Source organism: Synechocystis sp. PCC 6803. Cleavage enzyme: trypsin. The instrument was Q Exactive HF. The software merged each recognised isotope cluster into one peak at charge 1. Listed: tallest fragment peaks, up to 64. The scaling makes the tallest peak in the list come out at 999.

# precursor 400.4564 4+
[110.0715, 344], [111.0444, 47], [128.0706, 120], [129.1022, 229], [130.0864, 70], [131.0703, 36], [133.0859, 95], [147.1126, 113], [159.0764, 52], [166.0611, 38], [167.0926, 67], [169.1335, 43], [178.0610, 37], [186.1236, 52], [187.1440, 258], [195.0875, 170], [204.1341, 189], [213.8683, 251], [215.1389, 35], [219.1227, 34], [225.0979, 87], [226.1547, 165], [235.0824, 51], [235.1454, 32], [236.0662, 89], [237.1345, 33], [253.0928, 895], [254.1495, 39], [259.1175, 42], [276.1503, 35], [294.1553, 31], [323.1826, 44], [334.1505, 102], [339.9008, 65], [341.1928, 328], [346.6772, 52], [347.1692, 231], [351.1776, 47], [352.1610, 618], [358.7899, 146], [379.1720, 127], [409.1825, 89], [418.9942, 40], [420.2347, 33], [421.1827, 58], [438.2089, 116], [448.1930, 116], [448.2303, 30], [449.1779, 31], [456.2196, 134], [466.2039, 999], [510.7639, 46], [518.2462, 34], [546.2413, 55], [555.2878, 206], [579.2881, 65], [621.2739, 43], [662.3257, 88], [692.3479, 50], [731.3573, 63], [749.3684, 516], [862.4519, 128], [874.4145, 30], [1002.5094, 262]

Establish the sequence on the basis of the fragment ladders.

The precursor appears at m/z 400.4564 with charge 4+; its neutral mass is 1597.796 Da.

The y series is read from the C-terminus and starts from water plus a proton (19.018):
y1 147.1126: +128.0948 = K
y2 204.1341: +57.0215 = G
y3 341.1928: +137.0587 = H
y4 456.2196: +115.0268 = D
y5 555.2878: +99.0682 = V
y6 692.3479: +137.0601 = H
y7 749.3684: +57.0205 = G
y8 862.4519: +113.0835 = L/I
Step from the last y ion to MH+: 736.35 = an unassigned stretch

Start at 1.007 (a proton) and follow the b series from the N-terminus:
b2 253.0928: +252.0855 = possibly D + H (order not shown)
b3 352.1610: +99.0682 = V
b4 466.2039: +114.0429 = N
b5 579.2881: +113.0842 = L/I

b 579.2881 plus y 862.4519 differs from the neutral mass plus two protons by 158.07 = possibly A + S, or G + T (order not shown)

Together the steps give [gap 252.0855]VNL[gap 158.07]LGHVDHGK, with each open stretch written as its mass. L is written for L/I.

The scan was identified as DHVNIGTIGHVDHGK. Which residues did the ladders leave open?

- DH: calculated 252.086, observed 252.0855
- GT: calculated 158.069, observed 158.07
Peptide mass: 1597.796 Da (calculated).

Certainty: 99%
Labelled peaks: y1 147.1126; y2 204.1341; y3 341.1928; y4 456.2196; y5 555.2878; y6 692.3479; y6 2+ 346.6772; y7 749.3684; y8 862.4519; y10 2+ 510.7639; b2 253.0928; b3 352.1610; b4 466.2039; b5 579.2881; y1-H2O 129.1022; y1-NH3 130.0864; y2-H2O 186.1236; y3-H2O 323.1826; y4-H2O 438.2089; y7-H2O 731.3573; y10-H2O 1002.5094; b2-H2O 235.0824; b3-H2O 334.1505; b4-H2O 448.1930; b4-NH3 449.1779; a2 225.0979; int. GT 159.0764; int. GH-CO 167.0926; int. TI-CO 187.1440; int. GH 195.0875; int. TI 215.1389; int. HV 237.1345; int. GHV 294.1553; int. HVN 351.1776; int. GHVD 409.1825; Imm-H 110.0715